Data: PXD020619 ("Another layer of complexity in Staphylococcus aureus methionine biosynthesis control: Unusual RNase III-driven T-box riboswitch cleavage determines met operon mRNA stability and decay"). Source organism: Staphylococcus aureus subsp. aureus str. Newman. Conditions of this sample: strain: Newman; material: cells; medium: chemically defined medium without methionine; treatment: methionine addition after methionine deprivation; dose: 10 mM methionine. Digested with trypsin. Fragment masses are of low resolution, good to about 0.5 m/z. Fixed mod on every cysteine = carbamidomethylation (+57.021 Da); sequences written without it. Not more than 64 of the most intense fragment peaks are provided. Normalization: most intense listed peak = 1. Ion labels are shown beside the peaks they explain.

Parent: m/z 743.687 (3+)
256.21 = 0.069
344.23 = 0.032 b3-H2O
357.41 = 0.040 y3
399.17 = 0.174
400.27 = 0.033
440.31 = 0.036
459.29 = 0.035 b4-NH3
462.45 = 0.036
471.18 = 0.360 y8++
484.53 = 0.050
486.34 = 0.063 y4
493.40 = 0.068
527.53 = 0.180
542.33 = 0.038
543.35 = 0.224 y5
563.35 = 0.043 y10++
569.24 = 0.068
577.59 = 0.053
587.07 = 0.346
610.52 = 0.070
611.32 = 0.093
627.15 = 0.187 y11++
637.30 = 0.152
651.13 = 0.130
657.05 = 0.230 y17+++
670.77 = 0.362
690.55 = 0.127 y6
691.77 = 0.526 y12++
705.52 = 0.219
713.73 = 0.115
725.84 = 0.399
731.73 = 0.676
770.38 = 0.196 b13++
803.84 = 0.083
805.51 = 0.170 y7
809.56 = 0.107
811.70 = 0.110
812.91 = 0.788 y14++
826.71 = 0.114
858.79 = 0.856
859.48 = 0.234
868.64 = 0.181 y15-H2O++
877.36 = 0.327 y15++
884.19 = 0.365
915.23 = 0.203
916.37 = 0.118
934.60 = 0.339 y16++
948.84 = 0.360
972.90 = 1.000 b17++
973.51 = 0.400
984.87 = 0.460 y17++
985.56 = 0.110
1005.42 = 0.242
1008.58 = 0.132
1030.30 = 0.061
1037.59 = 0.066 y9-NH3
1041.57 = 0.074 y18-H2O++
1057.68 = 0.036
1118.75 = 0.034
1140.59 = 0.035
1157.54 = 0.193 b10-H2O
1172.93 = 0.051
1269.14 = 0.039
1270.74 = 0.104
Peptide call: EMTNEEIEQAIK[Label:13C(6)15N(2)]DFGEATR[Label:13C(6)15N(4)], confident
Calculated monoisotopic mass: 2228.0386 Da; Intensity explained: 44%; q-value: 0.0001; Source protein: NADH-dependent flavin oxidoreductase (NWMN_0826, A0A0H3KBS1); Protein's organism: Staphylococcus aureus; Neutral mass: 2228.039 Da